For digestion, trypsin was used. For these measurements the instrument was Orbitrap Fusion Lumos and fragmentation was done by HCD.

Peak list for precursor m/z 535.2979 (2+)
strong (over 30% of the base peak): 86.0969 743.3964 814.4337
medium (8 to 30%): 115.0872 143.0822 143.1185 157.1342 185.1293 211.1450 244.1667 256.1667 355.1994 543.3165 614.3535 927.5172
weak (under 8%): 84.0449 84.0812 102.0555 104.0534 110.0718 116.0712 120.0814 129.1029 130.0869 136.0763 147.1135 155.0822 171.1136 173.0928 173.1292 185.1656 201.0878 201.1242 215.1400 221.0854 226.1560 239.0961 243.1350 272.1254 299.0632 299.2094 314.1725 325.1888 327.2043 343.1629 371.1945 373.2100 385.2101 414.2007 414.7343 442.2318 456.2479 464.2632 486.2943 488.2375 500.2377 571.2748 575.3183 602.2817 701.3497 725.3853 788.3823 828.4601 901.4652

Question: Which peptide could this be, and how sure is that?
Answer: AAIAEAGIEPK (99%)

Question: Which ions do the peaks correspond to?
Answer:
147.1135: y1
244.1667: y2
373.2100: y3
486.2943: y4
543.3165: y5
614.3535: y6
743.3964: y7
814.4337: y8
927.5172: y9
464.2632: y9(2+)
143.0822: b2
256.1667: b3
327.2043: b4
456.2479: b5
129.1029: y1-H2O
130.0869: y1-NH3
226.1560: y2-H2O
355.1994: y3-H2O
725.3853: y7-H2O
115.0872: a2
299.2094: a4
143.1185: int(GI-CO)
157.1342: int(AI-CO)
171.1136: int(GI)
173.0928: int(AE-CO)
185.1293: int(AI)
201.0878: int(AE)
215.1400: int(IE-CO)
243.1350: int(IE)
272.1254: int(AEA)
314.1725: int(IAE)
371.1945: int(EAGI)
385.2101: int(AIAE)
84.0449: E-H2O immonium
84.0812: K-NH3 immonium
86.0969: L/I immonium
102.0555: E immonium